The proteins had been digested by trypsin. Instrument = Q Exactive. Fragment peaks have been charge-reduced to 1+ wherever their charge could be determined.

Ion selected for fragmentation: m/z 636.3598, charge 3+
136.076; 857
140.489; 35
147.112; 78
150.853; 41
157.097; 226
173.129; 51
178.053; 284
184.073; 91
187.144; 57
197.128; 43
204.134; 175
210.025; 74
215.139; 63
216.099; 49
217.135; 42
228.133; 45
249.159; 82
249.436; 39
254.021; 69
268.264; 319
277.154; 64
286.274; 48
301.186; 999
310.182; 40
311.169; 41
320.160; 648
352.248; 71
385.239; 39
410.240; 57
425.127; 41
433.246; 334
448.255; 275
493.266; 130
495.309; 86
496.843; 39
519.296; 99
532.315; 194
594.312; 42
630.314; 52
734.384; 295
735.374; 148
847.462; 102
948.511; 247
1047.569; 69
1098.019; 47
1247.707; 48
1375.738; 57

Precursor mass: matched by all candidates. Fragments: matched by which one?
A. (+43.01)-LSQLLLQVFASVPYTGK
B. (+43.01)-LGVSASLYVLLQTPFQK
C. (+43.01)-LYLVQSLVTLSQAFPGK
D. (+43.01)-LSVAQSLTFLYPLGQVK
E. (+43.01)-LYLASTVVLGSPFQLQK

Answer: C, (+43.01)-LYLVQSLVTLSQAFPGK.

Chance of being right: 90%
Marked peaks:
y(1)	147.112
y(2)	204.134
y(3)	301.186
y(4)	448.255
y(5)	519.296
y(7)	734.384
y(8)	847.462
y(9)	948.511
y(10)	1047.569
y(12)	1247.707
y(13)	1375.738
b(1)	157.097
b(2)	320.160
b(3)	433.246
b(4)	532.315
y(6)-NH3	630.314
internal TL-CO	187.144
internal TL-H2O	197.128
internal TL	215.139
internal QS	216.099
internal VQ	228.133
internal YL-CO	249.159
internal YL	277.154
Imm-Y	136.076